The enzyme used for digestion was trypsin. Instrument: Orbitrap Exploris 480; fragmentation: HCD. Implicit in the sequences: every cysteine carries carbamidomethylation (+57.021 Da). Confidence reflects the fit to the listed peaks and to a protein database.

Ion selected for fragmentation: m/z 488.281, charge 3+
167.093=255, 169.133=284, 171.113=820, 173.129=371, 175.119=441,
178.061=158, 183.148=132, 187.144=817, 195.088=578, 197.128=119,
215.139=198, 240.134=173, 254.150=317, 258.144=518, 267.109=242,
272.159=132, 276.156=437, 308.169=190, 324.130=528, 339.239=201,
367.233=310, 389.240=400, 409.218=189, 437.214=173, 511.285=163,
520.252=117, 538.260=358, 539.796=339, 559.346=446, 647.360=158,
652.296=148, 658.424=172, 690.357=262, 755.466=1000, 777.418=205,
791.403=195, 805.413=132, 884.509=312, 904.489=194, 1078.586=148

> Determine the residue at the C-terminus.
Residue: lysine (K).

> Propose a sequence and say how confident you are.
GLTIGHEPVGIIEK, 0.99

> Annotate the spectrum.
| m/z | ion |
|---|---|
| 167.09 | GH-CO internal |
| 169.13 | PV-CO internal |
| 171.11 | b2+ |
| 187.14 | LT-CO internal |
| 195.09 | GH internal |
| 197.13 | PV internal |
| 215.14 | LT internal |
| 254.15 | b3-H2O+ |
| 258.14 | y2-H2O+ |
| 267.11 | HE internal |
| 272.16 | b3+ |
| 276.16 | y2+ |
| 308.17 | IGH internal |
| 324.13 | GHE internal |
| 367.23 | b4-H2O+ |
| 389.24 | y3+ |
| 409.22 | TIGH internal |
| 437.21 | IGHE internal |
| 511.29 | y9++ |
| 539.80 | y10++ |
| 559.35 | y5+ |
| 690.36 | b7-H2O+ |
| 755.47 | y7+ |
| 805.41 | b8+ |
| 884.51 | y8+ |
| 904.49 | b9+ |
| 1078.59 | y10+ |

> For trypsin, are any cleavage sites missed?
Missed sites: 0.

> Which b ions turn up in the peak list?
b2, b3, b8 and b9.

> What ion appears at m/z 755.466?
Identity of m/z 755.466: y7+ - the last 7 residues (PVGIIEK), charge 1+.

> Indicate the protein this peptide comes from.
Alcohol dehydrogenase, zinc-binding (adh, Q1LBH2), residues 56 to 69.